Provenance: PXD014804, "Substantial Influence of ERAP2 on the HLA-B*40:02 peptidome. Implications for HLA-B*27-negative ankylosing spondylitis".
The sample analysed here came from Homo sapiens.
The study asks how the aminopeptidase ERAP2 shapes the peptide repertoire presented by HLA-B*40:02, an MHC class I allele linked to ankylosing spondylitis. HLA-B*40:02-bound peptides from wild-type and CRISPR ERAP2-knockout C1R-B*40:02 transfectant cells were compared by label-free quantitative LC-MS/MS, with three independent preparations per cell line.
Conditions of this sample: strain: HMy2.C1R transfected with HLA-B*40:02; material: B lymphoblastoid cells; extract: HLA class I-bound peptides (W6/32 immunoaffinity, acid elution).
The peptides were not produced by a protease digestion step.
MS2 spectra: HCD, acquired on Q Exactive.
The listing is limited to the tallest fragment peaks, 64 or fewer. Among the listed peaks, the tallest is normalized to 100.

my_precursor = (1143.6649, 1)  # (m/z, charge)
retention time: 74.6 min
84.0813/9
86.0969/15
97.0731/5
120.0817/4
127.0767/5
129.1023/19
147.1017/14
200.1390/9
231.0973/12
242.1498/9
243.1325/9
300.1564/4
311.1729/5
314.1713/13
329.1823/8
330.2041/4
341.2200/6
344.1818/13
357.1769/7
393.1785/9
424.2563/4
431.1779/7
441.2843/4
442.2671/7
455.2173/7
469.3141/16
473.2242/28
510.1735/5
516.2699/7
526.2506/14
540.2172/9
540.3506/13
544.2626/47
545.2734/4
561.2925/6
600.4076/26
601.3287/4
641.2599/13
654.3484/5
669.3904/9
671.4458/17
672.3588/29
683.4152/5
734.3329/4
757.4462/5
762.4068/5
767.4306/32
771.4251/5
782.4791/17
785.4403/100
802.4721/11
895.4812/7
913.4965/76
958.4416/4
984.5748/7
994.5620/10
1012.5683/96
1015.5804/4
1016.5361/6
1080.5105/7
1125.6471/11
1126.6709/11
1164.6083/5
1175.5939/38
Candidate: TELEAKLQVL - 99%
Modified residues: none
Molecular formula: C51H90N12O17
Calculated mass: 1142.6547 Da
Error: +2.6 ppm
Explained intensity: 72%
Cleavages seen: 8 of 9
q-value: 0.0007
Protein: Cytohesin-interacting protein (CYTIP, O60759)
Species: Homo sapiens
Neutral mass: 1142.658 Da
Residues the ladder does not order: T1-E2
Fragment assignments:
84.0813/9 "immonium K-NH3"
86.0969/15 "immonium L/I"
97.0731/5 "?"
120.0817/4 "?"
127.0767/5 "?"
129.1023/19 "?"
147.1017/14 "?"
200.1390/9 "int(AK)"
231.0973/12 "b2"
242.1498/9 "int(LQ)"
243.1325/9 "int(EL)"
300.1564/4 "?"
311.1729/5 "int(EAK-H2O)"
314.1713/13 "int(LEA)"
329.1823/8 "int(EAK)"
330.2041/4 "?"
341.2200/6 "y3-H2O"
344.1818/13 "b3"
357.1769/7 "?"
393.1785/9 "?"
424.2563/4 "?"
431.1779/7 "?"
441.2843/4 "int(AKLQ)"
442.2671/7 "int(LEAK)"
455.2173/7 "?"
469.3141/16 "int(KLQV)"
473.2242/28 "b4"
510.1735/5 "?"
516.2699/7 "a5"
526.2506/14 "b5-H2O"
540.2172/9 "?"
540.3506/13 "?"
544.2626/47 "b5"
545.2734/4 "?"
561.2925/6 "?"
600.4076/26 "y5"
601.3287/4 "?"
641.2599/13 "?"
654.3484/5 "b6-H2O"
669.3904/9 "?"
671.4458/17 "y6"
672.3588/29 "b6"
683.4152/5 "?"
734.3329/4 "?"
757.4462/5 "a7"
762.4068/5 "?"
767.4306/32 "b7-H2O"
771.4251/5 "?"
782.4791/17 "y7-H2O"
785.4403/100 "b7"
802.4721/11 "?"
895.4812/7 "b8-H2O"
913.4965/76 "b8"
958.4416/4 "?"
984.5748/7 "a9"
994.5620/10 "b9-H2O"
1012.5683/96 "b9"
1015.5804/4 "?"
1016.5361/6 "?"
1080.5105/7 "?"
1125.6471/11 "precursor-H2O"
1126.6709/11 "?"
1164.6083/5 "?"
1175.5939/38 "?"